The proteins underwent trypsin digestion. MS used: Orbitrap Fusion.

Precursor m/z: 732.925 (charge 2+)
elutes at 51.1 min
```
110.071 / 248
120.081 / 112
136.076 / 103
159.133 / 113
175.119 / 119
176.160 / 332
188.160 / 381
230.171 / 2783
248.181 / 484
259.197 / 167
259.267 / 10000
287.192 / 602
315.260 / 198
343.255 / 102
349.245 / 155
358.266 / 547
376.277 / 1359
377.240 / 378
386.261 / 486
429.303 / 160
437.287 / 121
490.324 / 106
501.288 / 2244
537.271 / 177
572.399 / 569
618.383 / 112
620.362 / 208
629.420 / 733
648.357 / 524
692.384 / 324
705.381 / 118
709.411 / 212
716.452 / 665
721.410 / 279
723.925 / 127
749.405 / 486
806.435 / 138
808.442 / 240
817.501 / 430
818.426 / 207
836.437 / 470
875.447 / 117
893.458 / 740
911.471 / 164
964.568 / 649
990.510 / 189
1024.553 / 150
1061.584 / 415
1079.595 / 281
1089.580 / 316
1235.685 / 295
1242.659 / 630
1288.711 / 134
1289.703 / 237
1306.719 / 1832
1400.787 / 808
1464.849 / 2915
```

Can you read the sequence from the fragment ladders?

Taking the precursor at m/z 732.925 with its charge of 2+, we get a neutral mass of 1463.835 Da.

Beginning at water plus a proton (19.018), read the y ions from the C-terminus:
y1 376.277: +357.259 = K(+229.16)
y3 572.399: +196.122 = a gap that may be P + V (this step gives no order)
y4 629.420: +57.021 = G
y5 716.452: +87.032 = S
y6 817.501: +101.049 = T
y7 964.568: +147.067 = F
y8 1079.595: +115.027 = D
Difference between MH+ and the last y ion: 385.25 = a gap that may be R, or G + V, after taking off the terminal +229.16 (this step gives no order)

Starting from a proton (1.007), the b series reads from the N-terminus:
b1 287.192: +286.185 = G with the terminal +229.16
b2 386.261: +99.069 = V
b3 501.288: +115.027 = D
b4 648.357: +147.069 = F
b5 749.405: +101.048 = T
b6 836.437: +87.032 = S
b7 893.458: +57.021 = G
b8 990.510: +97.052 = P
b9 1089.580: +99.070 = V
Spacing between the final b ion and MH+ minus water: 357.25 = K(+229.16)

The peptide (+229.16)-GVDFTSGPVK(+229.16) is the match, with a theoretical mass of 1463.839 Da.

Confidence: high
Identified fragments: 376.277 -> y1, 572.399 -> y3, 629.420 -> y4, 716.452 -> y5, 817.501 -> y6, 964.568 -> y7, 1079.595 -> y8, 287.192 -> b1, 386.261 -> b2, 501.288 -> b3, 648.357 -> b4, 749.405 -> b5, 836.437 -> b6, 893.458 -> b7, 990.510 -> b8, 1089.580 -> b9, 1061.584 -> y8-H2O, 818.426 -> b6-H2O, 875.447 -> b7-H2O, 259.197 -> a1, 358.266 -> a2, 620.362 -> a4, 721.410 -> a5, 808.442 -> a6, 723.925 -> prec-H2O++, 1464.849 -> prec, 120.081 -> F immonium, 230.171 -> tag ion